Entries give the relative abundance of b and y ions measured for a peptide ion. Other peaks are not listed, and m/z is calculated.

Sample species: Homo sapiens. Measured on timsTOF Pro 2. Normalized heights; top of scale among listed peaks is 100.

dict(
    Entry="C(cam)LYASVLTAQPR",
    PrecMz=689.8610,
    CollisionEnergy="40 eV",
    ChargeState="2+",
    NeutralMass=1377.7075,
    ms2={272.172: (22, "y2"), 274.122: (25, "b2"), 400.230: (6, "y3"), 437.185: (46, "b3"), 471.267: (34, "y4"), 508.222: (26, "b4"), 572.315: (61, "y5"), 595.254: (13, "b5"), 685.399: (33, "y6"), 694.323: (12, "b6"), 784.468: (39, "y7"), 807.407: (5, "b7"), 871.500: (100, "y8"), 908.455: (7, "b8"), 942.537: (55, "y9"), 1105.600: (99, "y10"), 1218.684: (6, "y11")}
)

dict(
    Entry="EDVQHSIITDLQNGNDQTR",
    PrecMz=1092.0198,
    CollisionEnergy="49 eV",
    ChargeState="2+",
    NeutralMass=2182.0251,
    ms2={609.263: (49, "b5"), 690.317: (57, "y6"), 696.295: (100, "b6"), 809.379: (58, "b7"), 922.463: (54, "b8"), 932.418: (61, "y8"), 1045.502: (46, "y9"), 1138.537: (50, "b10"), 1160.529: (40, "y10"), 1261.577: (66, "y11"), 1374.661: (40, "y12")}
)

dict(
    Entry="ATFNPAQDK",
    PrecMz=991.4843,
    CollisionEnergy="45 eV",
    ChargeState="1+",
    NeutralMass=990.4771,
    ms2={390.198: (29, "y3"), 434.203: (70, "b4"), 531.256: (41, "b5"), 558.288: (100, "y5"), 602.293: (23, "b6"), 672.331: (72, "y6"), 730.352: (56, "b7"), 819.400: (47, "y7"), 920.447: (30, "y8")}
)

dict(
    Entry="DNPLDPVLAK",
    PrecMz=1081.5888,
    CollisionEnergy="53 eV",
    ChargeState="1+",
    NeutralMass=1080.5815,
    ms2={331.234: (63, "y3"), 527.355: (100, "y5"), 555.241: (65, "b5"), 642.382: (64, "y6"), 652.294: (38, "b6"), 852.519: (50, "y8"), 966.562: (52, "y9")}
)

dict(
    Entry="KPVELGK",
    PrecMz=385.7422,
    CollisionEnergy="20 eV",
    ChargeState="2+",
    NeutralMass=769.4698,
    ms2={204.134: (32, "y2"), 317.218: (46, "y3"), 325.223: (27, "b3"), 446.261: (38, "y4"), 454.266: (35, "b4"), 567.350: (49, "b5"), 624.372: (51, "b6"), 642.382: (100, "y6")}
)

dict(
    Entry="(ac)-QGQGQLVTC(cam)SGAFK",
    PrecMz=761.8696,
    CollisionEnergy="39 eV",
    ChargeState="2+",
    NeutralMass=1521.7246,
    ms2={294.181: (16, "y2"), 365.218: (27, "y3"), 422.240: (19, "y4"), 509.272: (23, "y5"), 669.302: (51, "y6"), 753.389: (30, "b7"), 770.350: (100, "y7"), 869.419: (33, "y8"), 982.503: (48, "y9"), 1110.561: (8, "y10"), 1167.583: (12, "y11"), 1229.558: (21, "b12"), 1295.641: (7, "y12"), 1352.663: (10, "y13"), 1376.626: (14, "b13")}
)

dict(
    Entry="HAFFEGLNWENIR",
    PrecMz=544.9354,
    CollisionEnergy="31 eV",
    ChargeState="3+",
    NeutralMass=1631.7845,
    ms2={288.203: (54, "y2"), 345.156: (45, "b6++"), 356.172: (56, "b3"), 402.246: (93, "y3"), 416.209: (31, "y6++"), 503.240: (19, "b4"), 531.289: (97, "y4"), 632.283: (18, "b5"), 689.304: (37, "b6"), 717.368: (100, "y5"), 802.388: (37, "b7"), 831.411: (19, "y6"), 916.431: (62, "b8"), 1001.516: (24, "y8")}
)